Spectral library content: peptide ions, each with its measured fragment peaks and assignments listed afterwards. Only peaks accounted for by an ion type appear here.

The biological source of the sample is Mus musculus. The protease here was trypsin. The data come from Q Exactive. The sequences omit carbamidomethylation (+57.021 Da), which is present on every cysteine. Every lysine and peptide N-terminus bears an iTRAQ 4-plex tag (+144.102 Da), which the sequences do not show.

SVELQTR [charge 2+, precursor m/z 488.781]
145.108 62.3 cleaved tag, 158.093 24.3 y1-NH3+
175.119 100.0 y1+, 232.141 14.8 b1+
432.258 7.1 a3+, 460.252 21.4 b3+
517.310 18.7 y4+, 573.338 7.2 b4+
646.354 11.3 y5+, 745.422 20.5 y6+
Confidence in the match: 99%

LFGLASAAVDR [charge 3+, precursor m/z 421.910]
112.087 4.5 Imm-R-NH3, 120.081 47.3 Imm-F
145.108 74.0 cleaved tag, 158.092 15.8 y1-NH3+
175.119 100.0 y1+, 230.114 4.5 ASA internal
230.198 11.3 a1+, 258.193 20.1 b1+
273.119 7.2 y2-NH3+, 290.146 6.1 y2+
389.214 7.0 y3+, 460.252 20.0 y4+
462.284 24.6 b3+, 531.287 8.3 y5+
547.371 8.8 a4+, 575.368 10.3 b4+
618.319 7.9 y6+
Confidence in the match: 99%

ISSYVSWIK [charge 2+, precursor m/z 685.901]
136.076 16.6 Imm-Y, 145.108 100.0 cleaved tag
159.092 20.2 Imm-W, 230.198 10.7 a1+
258.193 15.5 b1+, 291.215 80.2 y1+
345.225 7.3 b2+, 404.299 44.8 y2+
414.247 14.7 b3-H2O+, 432.259 15.9 b3+
567.327 17.6 a4+, 577.311 22.0 b4-H2O+
590.380 18.7 y3+, 595.323 17.3 b4+
677.412 42.7 y4+, 694.390 14.0 b5+
763.413 16.9 b6-H2O+, 776.479 16.5 y5+
781.424 10.7 b6+, 939.543 5.9 y6+
1026.577 6.4 y7+, 1113.608 19.1 y8+
Confidence in the match: 99%

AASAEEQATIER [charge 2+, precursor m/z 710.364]
112.087 8.0 Imm-R-NH3, 145.108 60.8 cleaved tag
158.093 10.7 y1-NH3+, 175.119 100.0 y1+
188.149 28.8 a1+, 216.145 39.7 b1+
259.188 16.6 a2+, 287.134 10.2 y2-NH3+
287.184 18.0 b2+, 304.161 10.2 y2+
346.220 10.5 a3+, 356.206 24.0 b3-H2O+
374.216 24.7 b3+, 400.218 8.1 y3-NH3+
427.244 15.2 b4-H2O+, 445.253 20.9 b4+
518.297 8.1 y4+, 556.285 11.9 b5-H2O+
574.295 38.1 b5+, 589.329 12.0 y5+
699.378 10.4 y6-H2O+, 700.360 8.6 y6-NH3+
701.356 11.3 p-H2O++, 703.340 21.2 b6+
717.389 31.8 y6+, 828.419 9.9 y7-H2O+
831.393 19.8 b7+, 846.430 33.6 y7+
975.475 30.8 y8+, 985.464 10.7 b9-H2O+
1046.510 37.8 y9+, 1133.545 50.5 y10+
1186.563 13.4 y11-H2O+, 1204.579 55.0 y11+
Confidence in the match: 99%

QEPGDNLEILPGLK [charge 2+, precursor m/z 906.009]
145.108 14.4 cleaved tag, 155.082 3.7 PG internal
228.134 3.3 NL internal, 243.134 2.6 LE internal
245.173 6.5 a1+, 268.166 2.5 LPG internal
270.108 4.2 PGD internal, 273.168 22.5 b1+
291.215 37.2 y1+, 374.216 9.7 a2+
384.151 7.3 PGDN internal, 402.211 22.8 b2+
404.299 12.7 y2+, 461.321 12.3 y3+
497.235 6.7 PGDNL internal, 540.363 2.8 y4-H2O+
556.284 2.8 b4+, 558.373 100.0 y4+
626.278 14.3 PGDNLE internal, 654.285 3.0 b5-NH3+
671.313 15.6 b5+, 671.458 15.8 y5+
768.329 2.4 b6-NH3+, 784.543 2.3 y6+
785.356 12.8 b6+, 870.445 2.0 a7+
898.440 6.4 b7+, 913.586 2.1 y7+
1010.457 4.4 b8-NH3+, 1027.482 14.4 b8+
1140.565 3.7 b9+
Confidence in the match: 99%

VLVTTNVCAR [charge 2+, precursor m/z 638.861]
145.108 92.1 cleaved tag, 158.092 10.4 y1-NH3+
175.119 50.5 y1+, 216.182 26.8 a1+
244.177 40.8 b1+, 246.156 14.6 y2+
357.262 33.2 b2+, 389.160 18.4 y3-NH3+
406.186 6.4 y3+, 416.213 9.8 VTTN internal
428.336 6.3 a3+, 456.331 15.0 b3+
602.269 7.6 y5-NH3+, 619.297 11.5 y5+
720.346 25.1 y6+, 821.393 78.3 y7+
920.462 62.5 y8+, 1033.546 100.0 y9+
Confidence in the match: 99%